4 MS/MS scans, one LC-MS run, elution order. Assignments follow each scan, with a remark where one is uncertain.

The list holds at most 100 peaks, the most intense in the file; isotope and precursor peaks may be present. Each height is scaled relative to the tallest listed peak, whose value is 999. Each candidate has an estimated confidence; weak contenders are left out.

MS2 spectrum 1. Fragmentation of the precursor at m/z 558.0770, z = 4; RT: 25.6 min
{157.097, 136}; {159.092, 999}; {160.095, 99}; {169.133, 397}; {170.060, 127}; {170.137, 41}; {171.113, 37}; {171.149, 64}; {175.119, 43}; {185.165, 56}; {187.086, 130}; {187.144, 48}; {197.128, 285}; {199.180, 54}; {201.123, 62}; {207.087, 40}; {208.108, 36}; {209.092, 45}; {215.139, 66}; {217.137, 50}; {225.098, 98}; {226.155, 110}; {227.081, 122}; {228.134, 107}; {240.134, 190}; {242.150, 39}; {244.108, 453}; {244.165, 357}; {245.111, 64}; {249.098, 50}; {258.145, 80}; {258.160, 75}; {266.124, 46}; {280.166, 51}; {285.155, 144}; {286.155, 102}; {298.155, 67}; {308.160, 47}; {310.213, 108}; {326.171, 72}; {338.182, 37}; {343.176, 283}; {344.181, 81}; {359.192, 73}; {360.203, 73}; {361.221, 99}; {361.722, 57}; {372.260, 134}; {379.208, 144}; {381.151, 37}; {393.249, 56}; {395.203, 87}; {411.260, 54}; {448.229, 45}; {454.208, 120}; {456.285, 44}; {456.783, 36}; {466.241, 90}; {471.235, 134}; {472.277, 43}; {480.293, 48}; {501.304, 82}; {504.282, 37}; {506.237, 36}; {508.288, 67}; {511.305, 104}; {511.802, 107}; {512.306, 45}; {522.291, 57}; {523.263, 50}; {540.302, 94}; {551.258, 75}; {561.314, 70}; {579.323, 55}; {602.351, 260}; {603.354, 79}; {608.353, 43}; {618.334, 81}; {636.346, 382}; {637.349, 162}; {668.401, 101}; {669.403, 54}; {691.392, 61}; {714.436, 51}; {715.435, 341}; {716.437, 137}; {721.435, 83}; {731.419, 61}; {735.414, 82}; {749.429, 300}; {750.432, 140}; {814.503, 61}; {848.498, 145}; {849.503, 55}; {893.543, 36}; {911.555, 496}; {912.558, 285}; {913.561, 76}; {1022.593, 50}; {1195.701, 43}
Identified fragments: nothing assigned
Proposed peptide: no reliable match

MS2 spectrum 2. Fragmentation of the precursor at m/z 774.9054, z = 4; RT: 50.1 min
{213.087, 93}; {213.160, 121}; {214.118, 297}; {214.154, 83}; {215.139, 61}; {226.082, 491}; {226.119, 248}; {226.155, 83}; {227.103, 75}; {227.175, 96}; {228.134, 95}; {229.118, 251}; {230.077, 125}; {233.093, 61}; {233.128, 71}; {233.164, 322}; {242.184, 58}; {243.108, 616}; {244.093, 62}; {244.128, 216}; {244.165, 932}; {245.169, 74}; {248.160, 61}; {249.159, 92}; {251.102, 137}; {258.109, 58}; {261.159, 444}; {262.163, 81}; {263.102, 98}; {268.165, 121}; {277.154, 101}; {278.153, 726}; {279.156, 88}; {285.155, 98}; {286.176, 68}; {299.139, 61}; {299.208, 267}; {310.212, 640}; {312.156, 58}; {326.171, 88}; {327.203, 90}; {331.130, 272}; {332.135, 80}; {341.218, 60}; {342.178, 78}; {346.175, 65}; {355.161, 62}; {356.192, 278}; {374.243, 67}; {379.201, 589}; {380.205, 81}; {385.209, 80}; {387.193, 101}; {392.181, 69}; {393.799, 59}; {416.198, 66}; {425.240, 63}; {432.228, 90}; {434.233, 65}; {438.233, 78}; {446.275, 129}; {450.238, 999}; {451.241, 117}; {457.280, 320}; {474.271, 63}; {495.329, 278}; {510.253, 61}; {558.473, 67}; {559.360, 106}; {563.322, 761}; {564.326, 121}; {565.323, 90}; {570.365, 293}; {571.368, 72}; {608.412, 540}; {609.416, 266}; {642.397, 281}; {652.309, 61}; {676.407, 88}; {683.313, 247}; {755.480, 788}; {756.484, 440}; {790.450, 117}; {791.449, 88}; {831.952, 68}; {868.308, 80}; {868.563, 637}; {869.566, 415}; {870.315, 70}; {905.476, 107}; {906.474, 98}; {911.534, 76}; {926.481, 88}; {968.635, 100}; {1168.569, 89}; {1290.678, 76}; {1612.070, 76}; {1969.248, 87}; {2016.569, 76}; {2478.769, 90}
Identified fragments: y2 at 278.153, y3 at 379.201, y4 at 450.238, y5 at 563.322, y6 at 676.407, y7 at 790.450, y8 at 905.476, b3 at 299.208, b5 at 495.329, b6 at 608.412, b7 at 755.480, b8 at 868.563, y4-H2O at 432.228, int(IAT-H2O) at 268.165, int(IAT) at 286.176, int(PVI) at 310.212, int(LVN) at 327.203, int(NII) at 341.218, int(VNQ) at 342.178, int(NQL) at 356.192, int(IFL) at 374.243, int(PVIF) at 457.280, int(FLVN) at 474.271, int(PVIFL) at 570.365, y2 isotope at 279.156, y3 isotope at 380.205, y4 isotope at 451.241, y5 isotope at 564.326, y5 2nd isotope at 565.323, int(PVIFL) isotope at 571.368, b6 isotope at 609.416, b7 isotope at 756.484, y7 isotope at 791.449, b8 isotope at 869.566, y8 isotope at 906.474
Proposed peptide: LGKPVIFLVNQLDSDKC[Carbamidomethyl]DFDNIIATMK via the M+2 peak
Match confidence: 0.55
Other candidates: LGKPVIFLVN[Deamidated]QLDSDKC[Carbamidomethyl]DFDNIIATMK via the M+1 peak 0.30; LGKPVIFLVNQ[Deamidated]LDSDKC[Carbamidomethyl]DFDNIIATMK via the M+1 peak 0.05
The extra dalton could be deamidation or an isotope peak.

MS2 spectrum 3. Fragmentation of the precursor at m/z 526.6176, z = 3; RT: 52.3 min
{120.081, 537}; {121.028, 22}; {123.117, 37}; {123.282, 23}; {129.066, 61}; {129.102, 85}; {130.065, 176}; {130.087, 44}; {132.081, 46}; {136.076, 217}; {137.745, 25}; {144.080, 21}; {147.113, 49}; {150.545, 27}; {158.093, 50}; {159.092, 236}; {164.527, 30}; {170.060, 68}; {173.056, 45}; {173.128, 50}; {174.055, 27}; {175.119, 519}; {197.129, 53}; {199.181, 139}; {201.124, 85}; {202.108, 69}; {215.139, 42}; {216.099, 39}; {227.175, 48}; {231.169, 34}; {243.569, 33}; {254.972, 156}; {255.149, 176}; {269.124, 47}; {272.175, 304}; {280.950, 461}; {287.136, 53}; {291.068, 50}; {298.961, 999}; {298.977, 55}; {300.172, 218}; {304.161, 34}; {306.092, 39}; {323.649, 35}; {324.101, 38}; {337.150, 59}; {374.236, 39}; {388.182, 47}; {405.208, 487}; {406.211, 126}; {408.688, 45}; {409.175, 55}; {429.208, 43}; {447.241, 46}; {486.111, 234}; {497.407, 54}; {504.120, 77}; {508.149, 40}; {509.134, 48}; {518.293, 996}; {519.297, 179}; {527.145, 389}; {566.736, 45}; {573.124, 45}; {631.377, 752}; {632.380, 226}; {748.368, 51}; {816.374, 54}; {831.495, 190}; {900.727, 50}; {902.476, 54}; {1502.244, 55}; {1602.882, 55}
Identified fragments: y1 at 175.119, y2 at 304.161, y3 at 405.208, y4 at 518.293, y5 at 631.377, y7 at 831.495, b2 at 300.172, b3 at 447.241, y1-NH3 at 158.093, y2-NH3 at 287.136, y3-NH3 at 388.182, b7-H2O at 816.374, a2 at 272.175, int(N[Deamidated]G) at 173.056, int(SL-CO) at 173.128, int(LT-H2O) at 197.129, int(LL-CO) at 199.181, int(SL) at 201.124, int(LT) at 215.139, int(QS) at 216.099, int(LL) at 227.175, immonium F at 120.081, immonium W at 159.092, y3 isotope at 406.211, y4 isotope at 519.297, y5 isotope at 632.380
Proposed peptide: WLFN[Deamidated]GQSLLLTER
Match confidence: 0.85
Chemical formula: C73H112N18O21
Theoretical neutral mass: 1576.8249 Da

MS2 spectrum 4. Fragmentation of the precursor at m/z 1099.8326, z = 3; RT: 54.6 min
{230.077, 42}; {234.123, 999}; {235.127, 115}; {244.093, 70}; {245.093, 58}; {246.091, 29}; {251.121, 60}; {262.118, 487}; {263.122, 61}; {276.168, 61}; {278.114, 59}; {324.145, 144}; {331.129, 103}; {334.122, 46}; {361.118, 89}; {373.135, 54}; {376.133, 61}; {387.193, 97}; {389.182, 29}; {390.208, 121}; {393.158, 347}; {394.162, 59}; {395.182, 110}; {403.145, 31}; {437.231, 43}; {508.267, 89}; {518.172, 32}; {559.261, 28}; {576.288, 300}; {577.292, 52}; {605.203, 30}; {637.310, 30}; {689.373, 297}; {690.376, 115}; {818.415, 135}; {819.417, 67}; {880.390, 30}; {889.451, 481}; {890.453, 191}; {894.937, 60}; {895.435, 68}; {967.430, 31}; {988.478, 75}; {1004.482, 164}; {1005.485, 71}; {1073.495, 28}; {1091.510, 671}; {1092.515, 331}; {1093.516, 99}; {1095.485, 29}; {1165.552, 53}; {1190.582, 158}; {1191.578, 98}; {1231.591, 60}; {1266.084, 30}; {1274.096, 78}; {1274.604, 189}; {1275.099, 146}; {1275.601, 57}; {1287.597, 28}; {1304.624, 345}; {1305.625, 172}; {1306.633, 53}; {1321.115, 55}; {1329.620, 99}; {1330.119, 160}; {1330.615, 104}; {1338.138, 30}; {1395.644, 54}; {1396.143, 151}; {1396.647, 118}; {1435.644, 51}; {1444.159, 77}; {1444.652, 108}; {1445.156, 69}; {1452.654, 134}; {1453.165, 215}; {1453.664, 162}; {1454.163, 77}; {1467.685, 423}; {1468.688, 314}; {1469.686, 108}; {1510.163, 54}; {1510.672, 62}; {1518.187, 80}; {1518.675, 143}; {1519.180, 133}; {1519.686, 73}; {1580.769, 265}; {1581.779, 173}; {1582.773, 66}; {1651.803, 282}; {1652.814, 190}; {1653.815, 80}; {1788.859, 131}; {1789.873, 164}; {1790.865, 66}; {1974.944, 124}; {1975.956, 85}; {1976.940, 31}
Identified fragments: y2 at 276.168, y3 at 390.208, y4 at 576.288, y5 at 689.373, y6 at 818.415, y7 at 889.451, y8 at 1004.482, y9 at 1091.510, y10 at 1190.582, y11 at 1304.624, y12 at 1467.685, y13 at 1580.769, y14 at 1651.803, y15 at 1788.859, y15(2+) at 894.937, y16 at 1974.944, y21(2+) at 1274.096, y22(2+) at 1338.138, y23(2+) at 1395.644, y24(2+) at 1452.654, y25(2+) at 1518.187, b2 at 262.118, b3 at 393.158, y4-NH3 at 559.261, y9-H2O at 1073.495, y11-NH3 at 1287.597, y22-NH3(2+) at 1329.620, y24-NH3(2+) at 1444.159, b2-NH3 at 245.093, b3-NH3 at 376.133, b5-NH3 at 605.203, a2 at 234.123, int(ND) at 230.077, int(DQ) at 244.093, int(MN) at 246.091, int(YN) at 278.114, int(WH) at 324.145, int(MND) at 361.118, int(NEE) at 373.135, int(WHA) at 395.182, int(SDAE) at 403.145, int(IWH) at 437.231, int(IWHA) at 508.267, a2 isotope at 235.127, b2 isotope at 263.122, b3 isotope at 394.162, y4 isotope at 577.292, y5 isotope at 690.376, y6 isotope at 819.417, y7 isotope at 890.453, y15(2+) isotope at 895.435, y8 isotope at 1005.485, y9 isotope at 1092.515, y9 2nd isotope at 1093.516, y10 isotope at 1191.578, y21(2+) isotope at 1274.604, y21(2+) 2nd isotope at 1275.099, y21(2+) 3rd isotope at 1275.601, y11 isotope at 1305.625, y11 2nd isotope at 1306.633, y22-NH3(2+) isotope at 1330.119, y22-NH3(2+) 2nd isotope at 1330.615, y23(2+) isotope at 1396.143, y23(2+) 2nd isotope at 1396.647, y24-NH3(2+) isotope at 1444.652, y24-NH3(2+) 2nd isotope at 1445.156, y24(2+) isotope at 1453.165, y24(2+) 2nd isotope at 1453.664, y24(2+) 3rd isotope at 1454.163, y12 isotope at 1468.688, y12 2nd isotope at 1469.686, y13 isotope at 1581.779, y13 2nd isotope at 1582.773, y14 isotope at 1652.814, y14 2nd isotope at 1653.815, y15 isotope at 1789.873, y15 2nd isotope at 1790.865, y16 isotope at 1975.956
Proposed peptide: NFMNDQSNEEIWHAIYNVSDAEIWNTR via the M+1 peak
Match confidence: 0.99
Chemical formula: C144H206N40O48S
Theoretical neutral mass: 3295.4629 Da

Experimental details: Enzyme: trypsin. The measurements used Q Exactive as the mass spectrometer and HCD for fragmentation.